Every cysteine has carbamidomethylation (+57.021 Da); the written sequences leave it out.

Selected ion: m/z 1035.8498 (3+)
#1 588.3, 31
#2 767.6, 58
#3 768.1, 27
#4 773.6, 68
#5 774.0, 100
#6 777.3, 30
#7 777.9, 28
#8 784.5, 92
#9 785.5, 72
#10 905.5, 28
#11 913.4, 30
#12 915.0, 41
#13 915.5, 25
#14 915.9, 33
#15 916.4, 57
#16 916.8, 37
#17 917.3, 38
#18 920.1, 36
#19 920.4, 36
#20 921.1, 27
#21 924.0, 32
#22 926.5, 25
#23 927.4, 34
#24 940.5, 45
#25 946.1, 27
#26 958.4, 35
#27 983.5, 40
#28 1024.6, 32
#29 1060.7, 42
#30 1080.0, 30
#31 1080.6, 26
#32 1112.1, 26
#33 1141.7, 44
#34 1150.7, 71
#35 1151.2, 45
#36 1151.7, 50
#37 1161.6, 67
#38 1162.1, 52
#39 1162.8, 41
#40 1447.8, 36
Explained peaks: [(784.5, "y6"), (1161.6, "b21 2+"), (940.5, "y8"), (1141.7, "y10"), (1060.7, "b10"), (588.3, "y4"), (905.5, "b16-H2O 2+"), (1112.1, "b20 2+")]
Peptide candidates:
1. GRPPTEPLPDGWIM[Dioxidation]TFHNSGVPVYLHR (0.25)
2. GRPPTEPLPDGW[Dioxidation]IMTFHNSGVPVYLHR (0.10)
3. something else (0.65)
The doubt is over which residue is modified.

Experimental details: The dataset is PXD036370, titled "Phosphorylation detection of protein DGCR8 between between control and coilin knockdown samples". Organism(s): Homo sapiens. Conditions of this sample: material: DGCR8 protein gel band; genotype: control; extract: in-gel tryptic digest. Digestion protease: trypsin. Spectra from Orbitrap Fusion, fragmentation method CID. Fragments were measured at unit resolution, so match them within 0.5 m/z.